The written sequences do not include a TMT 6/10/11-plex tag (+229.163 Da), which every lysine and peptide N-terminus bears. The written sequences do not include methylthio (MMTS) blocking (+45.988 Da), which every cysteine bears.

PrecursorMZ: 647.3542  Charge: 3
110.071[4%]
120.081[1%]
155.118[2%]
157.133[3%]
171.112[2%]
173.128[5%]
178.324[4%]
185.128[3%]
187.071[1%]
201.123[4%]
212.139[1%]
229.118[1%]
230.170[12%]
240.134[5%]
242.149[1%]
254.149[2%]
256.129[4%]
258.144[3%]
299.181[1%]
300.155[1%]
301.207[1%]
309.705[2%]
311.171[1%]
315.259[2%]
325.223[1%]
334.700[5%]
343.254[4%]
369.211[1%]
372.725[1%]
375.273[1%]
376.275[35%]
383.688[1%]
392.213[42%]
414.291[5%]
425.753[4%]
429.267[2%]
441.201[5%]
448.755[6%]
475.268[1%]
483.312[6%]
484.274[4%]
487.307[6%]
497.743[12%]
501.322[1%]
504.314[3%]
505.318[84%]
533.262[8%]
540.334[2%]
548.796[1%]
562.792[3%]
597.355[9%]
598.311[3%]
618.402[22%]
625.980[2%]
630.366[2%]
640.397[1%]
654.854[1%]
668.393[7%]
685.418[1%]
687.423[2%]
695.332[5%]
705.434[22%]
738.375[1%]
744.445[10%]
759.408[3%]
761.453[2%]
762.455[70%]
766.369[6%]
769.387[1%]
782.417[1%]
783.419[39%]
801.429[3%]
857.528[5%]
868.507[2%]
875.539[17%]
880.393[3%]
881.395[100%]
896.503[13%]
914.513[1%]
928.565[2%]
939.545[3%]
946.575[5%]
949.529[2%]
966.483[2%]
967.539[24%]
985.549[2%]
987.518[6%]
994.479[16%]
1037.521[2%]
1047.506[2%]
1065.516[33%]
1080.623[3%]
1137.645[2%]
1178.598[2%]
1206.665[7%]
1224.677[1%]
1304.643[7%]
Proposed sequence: LAS(+79.97)GGADLALGSIEK
Confidence: 99%
Mods: phosphorylation on S3 | Molecular formula: C76[13C]8H145N18[15N]2O29P | Calculated monoisotopic mass: 1939.0433 Da | Error: -1.3 ppm | Matched intensity: 79% | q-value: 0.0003 | Measured neutral mass: 1939.041 Da
Fragment ions:
int(LA-CO): 157.133
int(LG): 171.112
int(SI-CO): 173.128
int(LA): 185.128
int(AD): 187.071
int(SI): 201.123
int(DL): 229.118
tag ion: 230.170
int(LGS-H2O): 240.134
int(ALG): 242.149
int(LGS): 258.144
int(ADL): 300.155
y3++: 309.705
a1+: 315.259
b1+: 343.254
y5-H2O++: 372.725
y1+: 376.275
b2+: 414.291
y6-H2O++: 429.267
b3-H3PO4+: 483.312
y2-H2O+: 487.307
y2+: 505.318
b4-H3PO4+: 540.334
b5-H3PO4+: 597.355
y3+: 618.402
b6-H3PO4+: 668.393
y4-H2O+: 687.423
b5+: 695.332
y4+: 705.434
a6+: 738.375
y5-H2O+: 744.445
y5+: 762.455
b6+: 766.369
b7-H3PO4+: 783.419
y6-H2O+: 857.528
y6+: 875.539
b7+: 881.395
b8-H3PO4+: 896.503
y7-H2O+: 928.565
y7+: 946.575
a8+: 966.483
b9-H3PO4+: 967.539
b8+: 994.479
a9+: 1037.521
b9-H2O+: 1047.506
b9+: 1065.516
b10-H3PO4+: 1080.623
b11-H3PO4+: 1137.645
b10+: 1178.598
b12-H3PO4+: 1224.677
b12-H2O+: 1304.643

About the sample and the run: Organism(s): Mus musculus. Recorded for this sample: strain: C57BL/6J; material: quadriceps muscle; extract: TiO2 phosphopeptide enrichment (acetyl-lysine flow-through); sex: female; mixed groups: young, aged, aged + Corylin, pooled reference. The protein sample was treated with trypsin for digestion. Instrument for these spectra: Orbitrap Fusion Lumos.